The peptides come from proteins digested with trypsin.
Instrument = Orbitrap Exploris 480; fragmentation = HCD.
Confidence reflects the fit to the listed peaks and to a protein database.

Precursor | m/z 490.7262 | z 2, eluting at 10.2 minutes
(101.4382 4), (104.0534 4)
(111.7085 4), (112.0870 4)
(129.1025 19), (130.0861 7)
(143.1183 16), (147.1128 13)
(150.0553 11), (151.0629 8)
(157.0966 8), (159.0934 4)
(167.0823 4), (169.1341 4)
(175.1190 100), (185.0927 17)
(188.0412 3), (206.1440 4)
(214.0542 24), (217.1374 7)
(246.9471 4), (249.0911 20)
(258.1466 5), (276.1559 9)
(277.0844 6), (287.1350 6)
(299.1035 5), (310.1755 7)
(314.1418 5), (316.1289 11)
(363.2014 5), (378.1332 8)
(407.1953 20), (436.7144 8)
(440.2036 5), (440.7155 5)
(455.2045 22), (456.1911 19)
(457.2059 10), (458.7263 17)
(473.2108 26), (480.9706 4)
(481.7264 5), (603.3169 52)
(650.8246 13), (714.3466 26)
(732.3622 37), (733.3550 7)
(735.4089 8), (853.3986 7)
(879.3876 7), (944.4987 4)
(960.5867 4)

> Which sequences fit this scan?
TM(ox)EPVMEK
Assignment confidence: very high, 99%

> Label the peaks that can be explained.
* 104.0534 = imm M
* 129.1025 = y1-H2O+
* 130.0861 = y1-NH3+
* 147.1128 = y1+
* 185.0927 = b2-CH4SO+
* 249.0911 = b2+
* 258.1466 = y2-H2O+
* 276.1559 = y2+
* 378.1332 = b3+
* 407.1953 = y3+
* 440.2036 = y7++
* 458.7263 = parent-CH4SO++
* 481.7264 = parent-H2O++
* 603.3169 = y5+
* 714.3466 = y6-H2O+
* 732.3622 = y6+
* 879.3876 = y7+

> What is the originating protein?
Aspartokinase (lysC, Q6LYH4, Methanococcus maripaludis), residues 272 to 279.